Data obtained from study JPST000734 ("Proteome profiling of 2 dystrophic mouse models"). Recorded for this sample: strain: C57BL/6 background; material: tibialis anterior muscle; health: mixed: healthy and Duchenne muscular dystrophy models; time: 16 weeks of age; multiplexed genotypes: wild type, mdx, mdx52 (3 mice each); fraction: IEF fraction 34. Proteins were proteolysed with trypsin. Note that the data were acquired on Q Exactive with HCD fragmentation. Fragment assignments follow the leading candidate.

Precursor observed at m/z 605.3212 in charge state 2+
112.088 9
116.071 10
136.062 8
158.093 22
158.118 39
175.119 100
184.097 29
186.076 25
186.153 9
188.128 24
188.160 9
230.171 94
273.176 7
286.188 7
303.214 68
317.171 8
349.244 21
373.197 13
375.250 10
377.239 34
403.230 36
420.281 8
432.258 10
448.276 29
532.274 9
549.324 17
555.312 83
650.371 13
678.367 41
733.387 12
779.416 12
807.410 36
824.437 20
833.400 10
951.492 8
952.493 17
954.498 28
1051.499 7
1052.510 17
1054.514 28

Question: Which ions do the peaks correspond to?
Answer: y1 175.119 | y2 403.230 | y3 532.274 | y6 833.400 | b1 377.239 | b2 448.276 | b3 549.324 | b4 678.367 | b5 807.410 | y1-NH3 158.093 | a1 349.244 | a2 420.281 | a4 650.371 | a5 779.416 | immonium R-NH3 112.088 | intact tag 230.171

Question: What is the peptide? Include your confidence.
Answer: [+229.1629]-FATEEK[+100.0160]R - strong, 90%

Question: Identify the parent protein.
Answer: Titin (Ttn, A2ASS6), residues 1051 to 1057.

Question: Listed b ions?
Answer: b1, b2, b3, b4 and b5.

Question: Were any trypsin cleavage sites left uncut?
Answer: The peptide contains none.

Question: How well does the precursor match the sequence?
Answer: The error is +3.2 ppm relative to the theoretical m/z of 605.3193.